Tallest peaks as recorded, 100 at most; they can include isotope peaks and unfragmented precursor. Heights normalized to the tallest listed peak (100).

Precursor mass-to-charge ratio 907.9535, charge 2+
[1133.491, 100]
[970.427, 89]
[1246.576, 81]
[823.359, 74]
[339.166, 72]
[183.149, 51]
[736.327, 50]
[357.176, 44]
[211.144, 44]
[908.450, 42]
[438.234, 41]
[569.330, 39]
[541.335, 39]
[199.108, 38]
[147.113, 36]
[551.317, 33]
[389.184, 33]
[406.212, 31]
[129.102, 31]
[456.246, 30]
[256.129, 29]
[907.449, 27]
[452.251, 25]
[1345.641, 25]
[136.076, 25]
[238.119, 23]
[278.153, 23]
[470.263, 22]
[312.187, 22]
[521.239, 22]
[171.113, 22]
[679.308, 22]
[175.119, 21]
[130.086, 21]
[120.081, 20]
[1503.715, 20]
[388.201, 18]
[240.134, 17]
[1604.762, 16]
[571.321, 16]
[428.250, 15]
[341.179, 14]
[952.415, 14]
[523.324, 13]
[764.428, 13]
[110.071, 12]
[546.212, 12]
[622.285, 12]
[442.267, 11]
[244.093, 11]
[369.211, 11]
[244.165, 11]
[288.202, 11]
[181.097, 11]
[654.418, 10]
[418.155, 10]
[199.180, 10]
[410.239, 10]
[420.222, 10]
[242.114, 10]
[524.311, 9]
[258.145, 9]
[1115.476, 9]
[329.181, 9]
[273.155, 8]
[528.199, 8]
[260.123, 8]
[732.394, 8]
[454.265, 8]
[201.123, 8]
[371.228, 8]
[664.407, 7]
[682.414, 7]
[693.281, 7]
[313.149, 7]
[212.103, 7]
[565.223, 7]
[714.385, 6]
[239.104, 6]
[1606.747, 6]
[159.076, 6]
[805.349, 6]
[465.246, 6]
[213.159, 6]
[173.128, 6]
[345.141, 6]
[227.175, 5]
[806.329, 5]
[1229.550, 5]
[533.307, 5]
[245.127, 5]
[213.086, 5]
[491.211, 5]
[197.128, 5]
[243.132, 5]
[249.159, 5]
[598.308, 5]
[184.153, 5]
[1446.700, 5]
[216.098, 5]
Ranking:
1) LPTGTVLYFSGGTDQMK, 0.99
PTMs: none; Chemical formula: C81H127N19O26S; Calculated mass: 1813.8920 Da; Share of listed intensity explained: 74%; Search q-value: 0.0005; Species: Spodoptera frugiperda; Precursor neutral mass: 1813.892 Da; Residues whose order the peaks leave open: L1-P2
Fragment assignments:
147.113	y_1
278.153	y_2
406.212	y_3
521.239	y_4
622.285	y_5
679.308	y_6
736.327	y_7
823.359	y_8
970.427	y_9
1133.491	y_10
1246.576	y_11
1345.641	y_12
1446.700	y_13
1503.715	y_14
1604.762	y_15
211.144	b_2
312.187	b_3
369.211	b_4
470.263	b_5
569.330	b_6
682.414	b_7
129.102	y_1-H2O
130.086	y_1-NH3
388.201	y_3-H2O
389.184	y_3-NH3
805.349	y_8-H2O
806.329	y_8-NH3
952.415	y_9-H2O
1115.476	y_10-H2O
1229.550	y_11-NH3
452.251	b_5-H2O
551.317	b_6-H2O
664.407	b_7-H2O
183.149	a_2
442.267	a_5
541.335	a_6
654.418	a_7
159.076	internal TG
171.113	internal PT-CO
173.128	internal TV-CO
181.097	internal PT-H2O
199.108	internal PT
201.123	internal TV
213.159	internal VL
216.098	internal GGT
238.119	internal PTG-H2O
240.134	internal GTV-H2O
242.114	internal TGT-H2O
244.093	internal DQ
256.129	internal PTG
258.145	internal GTV
260.123	internal TGT
345.141	internal TDQ
357.176	internal PTGT
371.228	internal GTVL
456.246	internal PTGTV
120.081	immonium F
136.076	immonium Y
184.153	a_2 13C

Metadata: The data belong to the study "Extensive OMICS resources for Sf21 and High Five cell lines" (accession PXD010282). Species in the dataset: Spodoptera frugiperda and Trichoplusia ni. Experimental condition: strain: Sf21; material: cells; extract: tryptic peptides, high pH reversed-phase prefractionated; method: MaxQuant Andromeda peak list, HCD FTMS. Enzyme used for proteolysis: trypsin. The software merged each recognised isotope cluster into one peak at charge 1.